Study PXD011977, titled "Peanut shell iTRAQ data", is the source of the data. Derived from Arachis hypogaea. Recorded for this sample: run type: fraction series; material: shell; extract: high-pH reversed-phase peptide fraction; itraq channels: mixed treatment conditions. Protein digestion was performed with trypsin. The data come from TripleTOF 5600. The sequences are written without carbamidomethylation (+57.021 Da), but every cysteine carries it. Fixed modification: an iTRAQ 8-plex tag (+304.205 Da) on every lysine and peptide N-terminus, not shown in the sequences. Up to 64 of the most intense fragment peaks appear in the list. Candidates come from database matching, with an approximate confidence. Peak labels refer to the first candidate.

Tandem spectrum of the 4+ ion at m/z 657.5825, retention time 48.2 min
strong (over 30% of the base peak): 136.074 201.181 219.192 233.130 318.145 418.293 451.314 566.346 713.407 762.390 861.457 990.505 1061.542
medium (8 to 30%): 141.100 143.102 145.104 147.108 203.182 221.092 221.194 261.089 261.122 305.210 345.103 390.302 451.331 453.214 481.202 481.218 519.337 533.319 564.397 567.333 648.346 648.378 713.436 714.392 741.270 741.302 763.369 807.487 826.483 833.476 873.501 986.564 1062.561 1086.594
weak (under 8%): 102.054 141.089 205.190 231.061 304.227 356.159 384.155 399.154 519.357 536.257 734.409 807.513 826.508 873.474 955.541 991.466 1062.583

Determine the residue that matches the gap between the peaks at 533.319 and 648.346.
The peaks are 115.027 apart, matching aspartate (D) with residue mass 115.027.

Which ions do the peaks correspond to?
y1 +K (451.314) | y2 +D (566.346) | y3 +F (713.407) | y4 +L (826.508) | y5 +E (955.541) | y6 +M (1086.594) | b1 +I (418.293) | b2 +N[+0.9840] (533.319) | b3 +D (648.346) | b4 +N (762.390) | b5 +V (861.457) | b6 +E (990.505) | b7 +A (1061.542) | a1 (390.302) | internal YG (221.092) | internal N[+0.9840]D (231.061) | internal PY-CO (233.130) | internal ME (261.089) | internal PY (261.122) | internal PYG (318.145) | internal N[+0.9840]DN (345.103) | internal YGY (384.155) | internal PYGY (481.202) | Imm-E (102.054) | Imm-Y (136.074) | intact tag (305.210)

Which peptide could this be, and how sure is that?
IN[+0.9840]DNVEAPYGYMELFDK - confident

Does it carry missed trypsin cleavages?
No.

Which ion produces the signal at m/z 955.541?
Identity of m/z 955.541: y5 - the last 5 residues (ELFDK), charge 1+.

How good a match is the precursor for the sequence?
The theoretical m/z is 657.5844, which gives an error of -2.9 ppm.

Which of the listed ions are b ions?
b1, b2, b3, b4, b5, b6 and b7.